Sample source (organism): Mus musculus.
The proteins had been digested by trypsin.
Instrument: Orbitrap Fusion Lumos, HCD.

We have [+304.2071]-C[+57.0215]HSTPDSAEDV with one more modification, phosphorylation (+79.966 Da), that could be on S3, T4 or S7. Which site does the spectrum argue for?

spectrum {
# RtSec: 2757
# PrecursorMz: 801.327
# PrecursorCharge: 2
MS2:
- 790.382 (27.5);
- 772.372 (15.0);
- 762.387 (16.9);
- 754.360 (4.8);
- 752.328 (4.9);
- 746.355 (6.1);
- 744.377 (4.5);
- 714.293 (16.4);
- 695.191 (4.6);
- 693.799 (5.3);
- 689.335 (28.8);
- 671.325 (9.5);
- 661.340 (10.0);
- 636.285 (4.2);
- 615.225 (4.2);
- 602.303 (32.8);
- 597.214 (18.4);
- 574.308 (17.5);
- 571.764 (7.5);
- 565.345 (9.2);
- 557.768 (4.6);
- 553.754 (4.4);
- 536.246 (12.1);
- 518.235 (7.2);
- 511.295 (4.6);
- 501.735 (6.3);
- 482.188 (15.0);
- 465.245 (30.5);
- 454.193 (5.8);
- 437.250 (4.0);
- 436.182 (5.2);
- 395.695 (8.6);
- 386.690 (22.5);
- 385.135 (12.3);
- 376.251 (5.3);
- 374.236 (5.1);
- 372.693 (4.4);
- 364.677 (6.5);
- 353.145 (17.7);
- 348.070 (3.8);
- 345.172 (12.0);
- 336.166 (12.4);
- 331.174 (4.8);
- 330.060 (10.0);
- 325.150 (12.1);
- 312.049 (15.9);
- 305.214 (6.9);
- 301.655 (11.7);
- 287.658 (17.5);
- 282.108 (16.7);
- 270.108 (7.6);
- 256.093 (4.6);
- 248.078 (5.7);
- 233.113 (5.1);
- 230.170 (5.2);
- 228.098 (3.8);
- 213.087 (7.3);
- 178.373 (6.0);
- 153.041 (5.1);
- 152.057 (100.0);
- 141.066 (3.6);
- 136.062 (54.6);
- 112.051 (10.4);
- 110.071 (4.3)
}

The modification is on S7: [+304.2071]-C[+57.0215]HSTPDS[+79.9663]AEDV. S7 accounts for b6^2+ at 501.735 and b4 at 790.382, which T4 cannot do. Checked against b6^2+ at 501.735, b3 at 689.335 and b4 at 790.382: S7 fits, no fit for S3.

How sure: 98%
Peak annotations:
* 110.071 = H immonium
* 233.113 = y2
* 305.214 = cleaved tag
* 437.250 = a1
* 465.245 = b1
* 501.735 = b6^2+
* 536.246 = b7-98^2+
* 571.764 = b8-98^2+
* 574.308 = a2
* 602.303 = b2
* 636.285 = b9-98^2+
* 661.340 = a3
* 671.325 = b3-18
* 689.335 = b3
* 693.799 = b10-98^2+
* 695.191 = int(PDS[+79.9663]AED)
* 714.293 = y7-98
* 762.387 = a4
* 772.372 = b4-18
* 790.382 = b4